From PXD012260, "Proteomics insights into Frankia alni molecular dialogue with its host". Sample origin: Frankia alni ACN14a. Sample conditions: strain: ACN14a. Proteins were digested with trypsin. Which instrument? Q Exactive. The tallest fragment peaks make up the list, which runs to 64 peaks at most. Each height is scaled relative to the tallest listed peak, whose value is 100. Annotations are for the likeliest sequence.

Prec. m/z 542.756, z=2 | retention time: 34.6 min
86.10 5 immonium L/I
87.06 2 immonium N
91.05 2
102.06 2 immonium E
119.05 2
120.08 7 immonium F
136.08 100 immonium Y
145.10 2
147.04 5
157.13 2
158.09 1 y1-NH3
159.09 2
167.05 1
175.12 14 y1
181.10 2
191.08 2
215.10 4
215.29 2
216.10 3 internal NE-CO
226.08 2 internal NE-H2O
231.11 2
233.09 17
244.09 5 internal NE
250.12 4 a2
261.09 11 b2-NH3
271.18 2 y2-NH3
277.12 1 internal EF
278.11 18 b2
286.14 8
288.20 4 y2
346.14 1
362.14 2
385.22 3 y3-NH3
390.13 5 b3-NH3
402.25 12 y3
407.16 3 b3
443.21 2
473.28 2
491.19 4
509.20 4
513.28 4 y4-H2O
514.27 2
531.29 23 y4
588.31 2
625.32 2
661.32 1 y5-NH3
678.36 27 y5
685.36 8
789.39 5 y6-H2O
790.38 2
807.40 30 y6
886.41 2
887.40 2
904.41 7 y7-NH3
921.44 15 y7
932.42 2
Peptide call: YNEFENLR 0.99
PTMs: none
Formula: C48H69N13O16
Calculated mass: 1083.4985 Da
Explained intensity: 78%
Bonds covered: 7 of 7
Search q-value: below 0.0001
Protein: Proteasome subunit alpha (prcA, Q0RLT6)
Location: 69-76
Species: Frankia alni